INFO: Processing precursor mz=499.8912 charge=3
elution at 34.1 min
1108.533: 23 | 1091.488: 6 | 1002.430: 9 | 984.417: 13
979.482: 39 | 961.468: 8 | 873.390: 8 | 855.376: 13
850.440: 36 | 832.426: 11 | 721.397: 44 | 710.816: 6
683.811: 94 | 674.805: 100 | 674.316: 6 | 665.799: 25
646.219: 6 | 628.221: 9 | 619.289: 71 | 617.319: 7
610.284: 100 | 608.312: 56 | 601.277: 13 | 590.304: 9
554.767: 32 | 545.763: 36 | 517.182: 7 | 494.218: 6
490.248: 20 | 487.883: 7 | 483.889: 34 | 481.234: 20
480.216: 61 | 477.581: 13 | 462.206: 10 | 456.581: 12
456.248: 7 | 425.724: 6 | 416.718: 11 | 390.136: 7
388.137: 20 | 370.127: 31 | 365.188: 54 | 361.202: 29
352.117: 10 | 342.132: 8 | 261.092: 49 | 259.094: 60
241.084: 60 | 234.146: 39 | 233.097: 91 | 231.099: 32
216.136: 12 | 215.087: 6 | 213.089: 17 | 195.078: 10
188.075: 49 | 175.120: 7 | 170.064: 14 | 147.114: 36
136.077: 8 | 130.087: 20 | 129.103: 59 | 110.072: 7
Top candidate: MEQ[Deamidated]EEELKDMSK, probability 0.99
PTMs: deamidation on Q3; Monoisotopic mass: 1496.6375 Da; Precursor mass error: +9.5 ppm; Protein match: Cilia- and flagella-associated protein 45 (CFAP45, Q9UL16); Measured neutral mass: 1496.652 Da; Stretches of unproven order: none
Peak labels: 129.103 [y1-H2O]; 130.087 [y1-NH3]; 147.114 [y1]; 216.136 [y2-H2O]; 231.099 [internal-EQ[Deamidated]-CO]; 233.097 [a2]; 234.146 [y2]; 241.084 [internal-EQ[Deamidated]-H2O]; 259.094 [internal-EQ[Deamidated]]; 261.092 [b2]; 361.202 [y6^2]; 365.188 [y3]; 370.127 [internal-EQ[Deamidated]E-H2O]; 388.137 [internal-EQ[Deamidated]E]; 390.136 [b3]; 416.718 [y7-H2O^2]; 425.724 [y7^2]; 462.206 [y4-H2O]; 480.216 [y4]; 490.248 [y8^2]; 494.218 [p-NH3^3]; 517.182 [internal-EQ[Deamidated]EE]; 545.763 [y9-H2O^2]; 554.767 [y9^2]; 590.304 [y5-H2O]; 608.312 [y5]; 610.284 [y10-H2O^2]; 619.289 [y10^2]; 674.805 [y11-H2O^2]; 683.811 [y11^2]; 721.397 [y6]; 832.426 [y7-H2O]; 850.440 [y7]; 961.468 [y8-H2O]; 979.482 [y8]; 1108.533 [y9]

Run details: The specimen is from Homo sapiens. Protease for the digest: trypsin. Peptide fragmentation: HCD.